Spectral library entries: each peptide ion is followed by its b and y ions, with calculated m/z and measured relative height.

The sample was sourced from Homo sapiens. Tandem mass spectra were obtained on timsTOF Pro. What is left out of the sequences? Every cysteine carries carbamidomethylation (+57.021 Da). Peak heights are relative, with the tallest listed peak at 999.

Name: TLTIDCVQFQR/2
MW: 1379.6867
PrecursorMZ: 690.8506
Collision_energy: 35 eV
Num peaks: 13
215.139 125 b2
303.178 117 y2
316.187 228 b3
450.246 183 y3
544.298 127 b5
578.305 452 y4
677.373 202 y5
803.397 195 b7
837.404 362 y6
931.455 90 b8
952.431 999 y7
1065.515 343 y8
1166.562 359 y9

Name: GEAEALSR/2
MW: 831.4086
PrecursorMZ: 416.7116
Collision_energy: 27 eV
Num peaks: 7
262.151 502 y2
375.235 352 y3
446.272 999 y4
458.188 754 b5
571.272 195 b6
575.315 497 y5
646.352 938 y6

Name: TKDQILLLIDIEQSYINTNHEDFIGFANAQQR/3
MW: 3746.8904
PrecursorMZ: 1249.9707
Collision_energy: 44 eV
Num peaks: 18
431.236 824 y3
586.320 824 b5
616.316 999 y5
699.404 262 b6
812.488 495 b7
874.411 795 y15++
891.443 466 y8
925.572 475 b8
1004.527 582 y9
1038.656 669 b9
1113.022 718 y19++
1153.683 669 b10
1177.124 834 b20++
1298.115 534 y22++
1299.158 621 b22++
1355.628 378 y23++
1412.170 805 y24++
1646.767 485 y14

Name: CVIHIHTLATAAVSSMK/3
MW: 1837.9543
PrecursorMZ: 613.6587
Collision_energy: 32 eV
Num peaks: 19
260.106 530 b2
365.185 608 y3
380.700 999 b6++
452.217 325 y4
510.249 325 b4
551.286 349 y5
622.323 319 y6
623.333 301 b5
665.363 180 y13++
693.360 463 y7
733.893 470 y14++
737.895 590 b14++
790.435 572 y15++
794.408 337 y8
865.445 481 y9
974.524 427 b8
978.529 325 y10
1079.577 229 y11
1146.609 770 b10

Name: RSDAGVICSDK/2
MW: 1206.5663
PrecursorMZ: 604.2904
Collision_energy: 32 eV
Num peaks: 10
349.172 795 y3
359.167 984 b3
487.226 515 b5
509.202 560 y4
586.294 530 b6
699.378 999 b7
849.413 431 y8
859.409 787 b8
946.441 643 b9
1061.468 575 b10

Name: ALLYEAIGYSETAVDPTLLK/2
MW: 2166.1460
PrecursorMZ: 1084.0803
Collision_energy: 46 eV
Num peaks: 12
298.213 360 b3
571.381 420 y5
661.356 999 b6
686.408 713 y6
774.440 480 b7
831.461 719 b8
856.514 480 y8
957.562 393 y9
994.524 420 b9
1086.604 253 y10
1173.636 326 y11
1393.721 346 y13

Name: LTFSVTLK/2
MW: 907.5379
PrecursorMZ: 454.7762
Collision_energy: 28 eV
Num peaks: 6
361.245 317 y3
460.313 692 y4
547.345 365 y5
548.308 428 b5
694.413 999 y6
795.461 605 y7

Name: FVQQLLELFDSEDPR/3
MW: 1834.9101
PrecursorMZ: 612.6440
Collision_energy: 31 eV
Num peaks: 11
272.172 729 y2
375.203 999 b3
503.261 597 b4
603.273 644 y5
616.345 775 b5
718.300 850 y6
729.429 439 b6
858.472 868 b7
865.369 990 y7
978.453 850 y8
1107.495 411 y9